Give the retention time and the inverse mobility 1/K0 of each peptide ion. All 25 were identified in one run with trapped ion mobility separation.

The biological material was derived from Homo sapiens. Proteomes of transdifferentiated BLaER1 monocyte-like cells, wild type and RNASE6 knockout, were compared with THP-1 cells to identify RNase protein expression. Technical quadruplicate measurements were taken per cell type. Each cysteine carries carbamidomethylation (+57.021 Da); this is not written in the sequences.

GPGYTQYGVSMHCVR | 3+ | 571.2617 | 34.3 min | 0.860
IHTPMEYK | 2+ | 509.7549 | 15.8 min | 0.841
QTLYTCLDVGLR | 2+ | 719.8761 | 66.6 min | 1.002
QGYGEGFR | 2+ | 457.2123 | 15.2 min | 0.808
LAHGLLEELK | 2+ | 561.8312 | 43.1 min | 0.903
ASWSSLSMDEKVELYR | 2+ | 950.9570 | 65.6 min | 1.227
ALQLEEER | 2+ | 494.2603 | 20.7 min | 0.847
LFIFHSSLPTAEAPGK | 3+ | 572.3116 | 65.1 min | 0.823
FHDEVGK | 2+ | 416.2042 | 6.1 min | 0.781
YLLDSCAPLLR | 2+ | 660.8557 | 69.8 min | 0.972
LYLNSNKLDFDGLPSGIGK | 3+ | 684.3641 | 73.2 min | 0.867
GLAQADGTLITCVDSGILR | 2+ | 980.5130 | 79.7 min | 1.154
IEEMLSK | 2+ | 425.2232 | 18.0 min | 0.801
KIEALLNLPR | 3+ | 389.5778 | 53.5 min | 0.716
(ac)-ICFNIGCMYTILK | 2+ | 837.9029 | 92.7 min | 1.064
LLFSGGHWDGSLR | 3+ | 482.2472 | 63.0 min | 0.802
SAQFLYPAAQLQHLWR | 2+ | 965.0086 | 80.5 min | 1.238
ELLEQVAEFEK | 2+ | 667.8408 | 68.3 min | 0.951
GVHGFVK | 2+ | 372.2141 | 8.1 min | 0.791
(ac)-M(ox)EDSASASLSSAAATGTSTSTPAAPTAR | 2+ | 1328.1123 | 53.1 min | 1.547
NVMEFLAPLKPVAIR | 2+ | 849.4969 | 81.1 min | 1.130
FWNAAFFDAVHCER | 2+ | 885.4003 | 72.1 min | 1.152
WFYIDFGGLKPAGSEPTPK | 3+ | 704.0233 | 80.6 min | 0.879
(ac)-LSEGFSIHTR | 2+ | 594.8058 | 40.6 min | 0.916
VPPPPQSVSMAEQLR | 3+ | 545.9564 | 51.2 min | 0.836